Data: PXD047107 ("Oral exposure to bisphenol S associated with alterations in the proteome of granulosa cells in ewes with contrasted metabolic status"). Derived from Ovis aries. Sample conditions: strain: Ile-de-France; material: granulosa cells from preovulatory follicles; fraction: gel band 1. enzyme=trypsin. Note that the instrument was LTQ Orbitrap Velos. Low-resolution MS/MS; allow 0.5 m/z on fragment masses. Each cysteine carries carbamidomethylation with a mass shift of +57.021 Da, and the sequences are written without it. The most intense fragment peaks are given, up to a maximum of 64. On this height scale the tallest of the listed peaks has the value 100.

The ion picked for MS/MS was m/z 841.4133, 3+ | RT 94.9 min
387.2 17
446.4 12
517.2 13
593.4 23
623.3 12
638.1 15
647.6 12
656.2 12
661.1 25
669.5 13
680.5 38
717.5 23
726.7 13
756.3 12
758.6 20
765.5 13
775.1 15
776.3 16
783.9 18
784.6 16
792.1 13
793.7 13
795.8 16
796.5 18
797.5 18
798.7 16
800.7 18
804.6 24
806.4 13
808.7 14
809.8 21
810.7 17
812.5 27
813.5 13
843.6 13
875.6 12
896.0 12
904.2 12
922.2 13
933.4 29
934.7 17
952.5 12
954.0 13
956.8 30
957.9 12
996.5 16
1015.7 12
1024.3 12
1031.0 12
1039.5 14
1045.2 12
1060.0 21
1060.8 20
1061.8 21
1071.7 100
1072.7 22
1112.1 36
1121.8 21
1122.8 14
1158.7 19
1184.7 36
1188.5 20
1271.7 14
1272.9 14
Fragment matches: y3 (446.4), y4 (593.4), y5 (680.5), y6 (843.6), y8 (1071.7), y9 (1184.7), b15(2+) (726.7), b16(2+) (783.9), b18(2+) (922.2), b14-H2O(2+) (661.1), b15-H2O(2+) (717.5), b16-H2O(2+) (775.1), a10 (952.5), y7 or b19-H2O(2+) (956.8), y8 13C (1072.7)
ID: ATGATQQDANASSLLDIYSFWLK with a sodium ion in place of a proton (+21.982 Da); the site is not settled (very likely, 90%)
Protein match: Nucleolar and coiled-body phosphoprotein 1 (NOLC1, A0AC11EPY1); Location: 100-122; Neutral mass: 2521.218 Da